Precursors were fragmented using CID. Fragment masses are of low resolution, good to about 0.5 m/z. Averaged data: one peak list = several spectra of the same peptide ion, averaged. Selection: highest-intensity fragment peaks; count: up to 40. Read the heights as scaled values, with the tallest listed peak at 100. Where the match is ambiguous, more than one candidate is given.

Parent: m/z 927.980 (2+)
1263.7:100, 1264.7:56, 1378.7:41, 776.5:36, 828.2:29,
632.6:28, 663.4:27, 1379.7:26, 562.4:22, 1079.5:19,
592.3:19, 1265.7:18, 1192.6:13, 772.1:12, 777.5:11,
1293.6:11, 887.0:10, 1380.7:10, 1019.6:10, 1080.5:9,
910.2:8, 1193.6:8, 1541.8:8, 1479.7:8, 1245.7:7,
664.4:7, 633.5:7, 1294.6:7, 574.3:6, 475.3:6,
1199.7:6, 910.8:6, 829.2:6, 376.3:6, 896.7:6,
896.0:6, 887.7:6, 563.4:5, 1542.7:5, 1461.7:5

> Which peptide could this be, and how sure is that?
VTLYDPM(ox)SGVLTSVQTK
Probability correct: 99%

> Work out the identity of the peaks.
1263.7 = y12, 1264.7 = y12+i, 1378.7 = y13, 776.5 = y7, 828.2 = y15²⁺, 632.6 = y12²⁺, 663.4 = y6, 1379.7 = y13+i, 562.4 = y5, 1079.5 = b10, 592.3 = b5, 1192.6 = b11, 777.5 = y7+i, 1293.6 = b12, 1380.7 = b13, 1019.6 = y10, 1080.5 = b10+i, 1193.6 = b11+i, 1541.8 = y14, 1479.7 = b14, 1245.7 = y12-H2O, 664.4 = y6+i, 1294.6 = b12+i, 574.3 = b5-H2O, 475.3 = y4, 376.3 = y3, 563.4 = y5+i, 1542.7 = y14+i, 1461.7 = b14-H2O

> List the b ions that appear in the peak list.
b5, b10, b11, b12, b13 and b14.